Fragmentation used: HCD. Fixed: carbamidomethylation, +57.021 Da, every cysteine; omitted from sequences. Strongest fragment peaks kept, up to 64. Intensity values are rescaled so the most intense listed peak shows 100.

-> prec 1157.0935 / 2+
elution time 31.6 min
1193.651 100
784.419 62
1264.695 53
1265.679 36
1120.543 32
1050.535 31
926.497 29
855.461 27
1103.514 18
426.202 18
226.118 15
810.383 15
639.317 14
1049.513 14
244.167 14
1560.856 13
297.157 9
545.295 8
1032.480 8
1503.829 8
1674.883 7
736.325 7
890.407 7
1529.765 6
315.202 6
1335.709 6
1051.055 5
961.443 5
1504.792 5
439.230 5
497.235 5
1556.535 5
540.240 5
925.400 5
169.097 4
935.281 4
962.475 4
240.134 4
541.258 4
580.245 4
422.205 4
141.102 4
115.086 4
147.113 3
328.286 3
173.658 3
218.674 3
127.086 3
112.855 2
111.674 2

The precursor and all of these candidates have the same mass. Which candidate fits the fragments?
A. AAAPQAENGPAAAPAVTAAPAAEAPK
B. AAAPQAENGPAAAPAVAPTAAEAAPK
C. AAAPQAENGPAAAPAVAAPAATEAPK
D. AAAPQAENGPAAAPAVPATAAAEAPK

C, AAAPQAENGPAAAPAVAAPAATEAPK.

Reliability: 99%
Peak annotations:
y1: 147.113
y2: 244.167
y3: 315.202
y5: 545.295
y8: 784.419
y9: 855.461
y10: 926.497
y13: 1193.651
y14: 1264.695
y15: 1335.709
y17: 1503.829
y18: 1560.856
y19: 1674.883
y23^2: 1050.535
b5: 439.230
b7: 639.317
b9: 810.383
b12: 1049.513
b13: 1120.543
b18: 1529.765
b5-NH3: 422.205
b8-NH3: 736.325
b10-NH3: 890.407
b11-NH3: 961.443
b12-NH3: 1032.480
b13-NH3: 1103.514
a2: 115.086
internal AP-CO: 141.102
internal AP: 169.097
internal PQ: 226.118
internal AAP: 240.134
internal APQ: 297.157
internal PQAE: 426.202
internal PQAEN: 540.240